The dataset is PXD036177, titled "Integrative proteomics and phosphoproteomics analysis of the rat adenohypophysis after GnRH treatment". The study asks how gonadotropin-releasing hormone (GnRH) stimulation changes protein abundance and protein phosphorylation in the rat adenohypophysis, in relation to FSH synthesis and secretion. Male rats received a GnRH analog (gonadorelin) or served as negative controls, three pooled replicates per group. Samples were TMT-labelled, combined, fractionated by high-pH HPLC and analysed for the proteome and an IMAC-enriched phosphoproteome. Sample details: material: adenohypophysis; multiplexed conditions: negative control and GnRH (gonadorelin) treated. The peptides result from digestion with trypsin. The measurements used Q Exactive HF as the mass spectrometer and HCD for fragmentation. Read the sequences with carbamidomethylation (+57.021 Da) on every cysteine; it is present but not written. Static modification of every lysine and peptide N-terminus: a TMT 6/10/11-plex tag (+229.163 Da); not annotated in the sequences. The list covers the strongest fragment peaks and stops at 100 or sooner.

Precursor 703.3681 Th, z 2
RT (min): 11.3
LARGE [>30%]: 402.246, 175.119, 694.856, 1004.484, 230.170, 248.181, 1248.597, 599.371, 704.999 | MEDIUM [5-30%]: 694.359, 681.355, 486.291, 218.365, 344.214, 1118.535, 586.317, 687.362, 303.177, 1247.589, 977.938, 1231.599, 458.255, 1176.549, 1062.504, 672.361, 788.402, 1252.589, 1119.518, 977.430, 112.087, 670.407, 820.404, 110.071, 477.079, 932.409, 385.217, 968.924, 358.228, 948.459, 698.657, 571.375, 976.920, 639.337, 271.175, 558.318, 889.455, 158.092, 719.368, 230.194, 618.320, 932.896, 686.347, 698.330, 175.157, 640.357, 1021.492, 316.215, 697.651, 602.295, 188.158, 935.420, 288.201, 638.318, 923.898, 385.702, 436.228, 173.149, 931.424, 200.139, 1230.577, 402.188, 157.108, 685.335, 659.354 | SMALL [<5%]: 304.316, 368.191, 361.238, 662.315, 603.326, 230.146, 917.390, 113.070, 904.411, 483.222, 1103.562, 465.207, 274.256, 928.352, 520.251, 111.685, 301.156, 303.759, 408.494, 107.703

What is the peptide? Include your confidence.
NNQTTTDNLR [very strong, 99%]

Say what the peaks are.
402.246: y(3)
175.119: y(1)
694.856: prec-17^2
1004.484: b(7)
230.170: intact tag
694.359: prec-18^2
344.214: b(1)
1118.535: b(8)
586.317: b(3)
687.362: b(4)
1231.599: b(9)
458.255: b(2)
1062.504: y(9)
788.402: b(5)
112.087: immonium R-17
820.404: y(7)
385.217: y(3)-17
948.459: y(8)
271.175: y(2)-17
558.318: a(3)
889.455: b(6)
158.092: y(1)-17
719.368: y(6)
618.320: y(5)
316.215: a(1)
288.201: y(2)
157.108: y(1)-18
301.156: y(5)-17^2

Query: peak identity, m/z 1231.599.
For m/z 1231.599, the assignment is b(9): the first 9 residues (NNQTTTDNL), charge 1+.

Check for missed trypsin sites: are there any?
There are none.

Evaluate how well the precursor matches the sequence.
Theoretical m/z 703.3653; mass error +4.0 ppm.

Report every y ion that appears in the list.
y1, y2, y3, y5, y6, y7, y8 and y9.